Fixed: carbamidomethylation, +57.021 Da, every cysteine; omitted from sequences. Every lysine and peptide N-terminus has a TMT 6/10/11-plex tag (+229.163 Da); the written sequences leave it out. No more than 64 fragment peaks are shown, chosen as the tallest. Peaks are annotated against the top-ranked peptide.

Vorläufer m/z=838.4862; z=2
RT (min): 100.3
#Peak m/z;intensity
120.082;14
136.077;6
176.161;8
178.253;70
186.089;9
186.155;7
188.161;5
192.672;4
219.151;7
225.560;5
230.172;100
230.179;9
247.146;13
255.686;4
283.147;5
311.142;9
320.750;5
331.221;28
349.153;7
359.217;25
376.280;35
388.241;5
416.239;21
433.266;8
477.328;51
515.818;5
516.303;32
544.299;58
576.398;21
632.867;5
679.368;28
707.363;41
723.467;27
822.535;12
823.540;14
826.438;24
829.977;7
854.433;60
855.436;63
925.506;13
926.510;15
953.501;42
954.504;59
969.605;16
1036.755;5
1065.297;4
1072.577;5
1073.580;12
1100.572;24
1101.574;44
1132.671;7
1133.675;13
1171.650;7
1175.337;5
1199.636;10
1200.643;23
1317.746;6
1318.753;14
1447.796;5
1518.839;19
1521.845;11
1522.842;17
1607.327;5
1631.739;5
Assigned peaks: {"376.280": "y1 +K", "477.328": "y2 +T", "576.398": "y3 +V", "723.467": "y4 +F", "822.535": "y5 +V", "969.605": "y6 +F", "1132.671": "y7 +Y", "1317.746": "y9 +GQ", "359.217": "b1 +E", "416.239": "b2 +G", "544.299": "b3 +Q", "707.363": "b4 +Y", "854.433": "b5 +F", "953.501": "b6 +V", "1100.572": "b7 +F", "1199.636": "b8 +V", "331.221": "a1", "388.241": "a2", "516.303": "a3", "679.368": "a4", "826.438": "a5", "925.506": "a6", "1072.577": "a7", "1171.650": "a8", "829.977": "prec-17(2+)", "186.089": "int. GQ", "219.151": "int. FV-28", "247.146": "int. FV", "283.147": "int. YF-28", "311.142": "int. YF", "349.153": "int. GQY", "120.082": "imm(F)", "136.077": "imm(Y)", "230.172": "whole tag", "855.436": "b5 iso1", "926.510": "a6 iso1"}
Candidate sequences:
  EGQYFVFVTK - firm
Elemental formula: C75[13C]8H124N14[15N]2O20
Calculated mass: 1674.9387 Da
Mass error: +11.4 ppm
Cleavages seen: 9 of 9
Source protein: DNA topoisomerase (ATP-hydrolyzing) (Dhaf_2677, B8FW91)
Organism: Desulfitobacterium hafniense
Order not fixed by the main ion series: none

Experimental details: Species: Desulfitobacterium hafniense DCB-2. The enzyme used for digestion was trypsin. Note that the data were acquired on Orbitrap Fusion Lumos with HCD fragmentation.